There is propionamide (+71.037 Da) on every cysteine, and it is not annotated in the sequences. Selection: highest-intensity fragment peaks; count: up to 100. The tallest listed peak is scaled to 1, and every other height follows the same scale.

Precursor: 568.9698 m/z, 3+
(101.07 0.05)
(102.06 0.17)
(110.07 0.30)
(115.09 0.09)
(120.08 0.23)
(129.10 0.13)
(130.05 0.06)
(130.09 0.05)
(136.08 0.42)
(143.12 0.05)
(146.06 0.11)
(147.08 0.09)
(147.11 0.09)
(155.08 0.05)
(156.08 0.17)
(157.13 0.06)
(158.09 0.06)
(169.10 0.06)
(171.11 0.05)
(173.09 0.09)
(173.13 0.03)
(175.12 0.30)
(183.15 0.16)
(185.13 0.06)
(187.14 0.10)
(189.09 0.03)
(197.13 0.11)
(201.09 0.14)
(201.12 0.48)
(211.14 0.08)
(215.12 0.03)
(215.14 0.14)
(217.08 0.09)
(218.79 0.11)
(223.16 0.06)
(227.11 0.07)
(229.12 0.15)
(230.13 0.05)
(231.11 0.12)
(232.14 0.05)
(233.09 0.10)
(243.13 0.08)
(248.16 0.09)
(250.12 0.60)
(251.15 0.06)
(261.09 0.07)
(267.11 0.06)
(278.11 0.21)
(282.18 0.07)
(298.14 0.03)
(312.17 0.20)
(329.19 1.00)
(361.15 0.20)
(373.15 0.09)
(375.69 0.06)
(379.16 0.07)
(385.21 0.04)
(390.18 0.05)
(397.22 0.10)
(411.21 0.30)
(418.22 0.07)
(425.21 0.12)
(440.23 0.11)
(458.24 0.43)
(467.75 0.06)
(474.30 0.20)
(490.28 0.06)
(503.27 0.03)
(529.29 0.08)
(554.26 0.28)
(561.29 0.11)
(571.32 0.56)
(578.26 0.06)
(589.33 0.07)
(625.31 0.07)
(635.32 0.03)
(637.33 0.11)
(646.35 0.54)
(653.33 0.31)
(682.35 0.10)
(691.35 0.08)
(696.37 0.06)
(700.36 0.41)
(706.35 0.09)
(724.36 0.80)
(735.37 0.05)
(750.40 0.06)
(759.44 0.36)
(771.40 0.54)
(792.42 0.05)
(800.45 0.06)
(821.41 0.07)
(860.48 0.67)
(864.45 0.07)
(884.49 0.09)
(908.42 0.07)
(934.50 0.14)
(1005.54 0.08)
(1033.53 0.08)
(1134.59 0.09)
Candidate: SSLHEVAPLAEIEPGR
How sure: very strong, 99%
Elemental formula: C74H121N21O25; Intensity explained: 57%; Bonds covered: 12 of 15; Precursor neutral mass: 1703.888 Da; Residues whose order the peaks leave open: S1-H4
What each peak is: y1 175.12 | y2 232.14 | y3 329.19 | y4 458.24 | y5 571.32 | y6 700.36 | y7 771.40 | y8 884.49 | b4 425.21 | b5 554.26 | b6 653.33 | b7 724.36 | b8++ 411.21 | b9 934.50 | b9++ 467.75 | b10 1005.54 | b10++ 503.27 | b11 1134.59 | y1-NH3 158.09 | y2-NH3 215.12 | y3-NH3 312.17 | y4-H2O 440.23 | y6-H2O 682.35 | b6-H2O 635.32 | b7-H2O 706.35 | a2 147.08 | a4 397.22 | a7 696.37 | int. VA-CO 143.12 | int. PG 155.08 | int. LA-CO 157.13 | int. AP 169.10 | int. VA 171.11 | int. AE-CO 173.09 | int. SL-CO 173.13 | int. PL-CO 183.15 | int. LA 185.13 | int. AE 201.09 | int. SL 201.12 | int. PL 211.14 | int. EI-CO 215.14 | int. LH-CO 223.16 | int. EV 229.12 | int. EI 243.13 | int. LH 251.15 | int. HE 267.11 | int. APL 282.18 | imm E 102.06 | imm H 110.07

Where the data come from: The peptides come from proteins digested with trypsin. Mass spectrometer: Q Exactive.